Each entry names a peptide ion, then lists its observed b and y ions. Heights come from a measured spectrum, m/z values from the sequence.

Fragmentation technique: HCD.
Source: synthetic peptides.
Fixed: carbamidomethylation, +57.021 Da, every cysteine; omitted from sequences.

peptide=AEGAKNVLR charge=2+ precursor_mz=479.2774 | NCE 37
175.119	51	y(1)
201.087	30	b(2)
258.108	30	b(3)
288.203	14	y(2)
315.208	16	y(5)(2+)
329.146	2	b(4)
350.727	6	y(6)(2+)
379.238	28	y(7)(2+)
387.271	20	y(3)
443.759	12	y(8)(2+)
501.314	83	y(4)
571.283	2	b(6)
629.409	48	y(5)
670.352	2	b(7)
700.446	18	y(6)
757.468	100	y(7)
783.436	1	b(8)
886.510	11	y(8)

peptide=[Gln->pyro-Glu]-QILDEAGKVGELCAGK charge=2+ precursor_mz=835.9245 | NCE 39
147.113	83	y(1)
204.134	100	y(2)
225.123	12	b(2)
275.171	78	y(3)
338.207	69	b(3)
435.202	96	y(4)
453.234	83	b(4)
548.286	61	y(5)
582.277	32	b(5)
653.314	12	b(6)
734.350	99	y(7)
833.419	59	y(8)
937.499	10	b(9)
961.514	14	y(9)
1018.535	50	y(10)
1089.572	33	y(11)

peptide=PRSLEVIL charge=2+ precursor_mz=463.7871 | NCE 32
132.102	19	y(1)
245.186	10	y(2)
254.161	2	b(2)
292.164	8	b(5)(2+)
341.698	4	b(6)(2+)
454.277	2	b(4)
583.320	76	b(5)
682.388	100	b(6)
795.472	19	b(7)

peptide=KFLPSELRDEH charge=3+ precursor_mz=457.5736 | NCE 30
156.077	16	y(1)
276.171	3	b(2)
285.119	7	y(2)
335.169	15	y(5)(2+)
389.255	4	b(3)
400.146	1	y(3)
443.207	4	y(7)(2+)
491.733	100	y(8)(2+)
543.801	5	b(9)(2+)
548.275	28	y(9)(2+)
556.247	2	y(4)
608.322	4	b(10)(2+)
621.809	12	y(10)(2+)
669.331	3	y(5)
702.382	2	b(6)
798.374	3	y(6)
885.406	7	y(7)
982.459	17	y(8)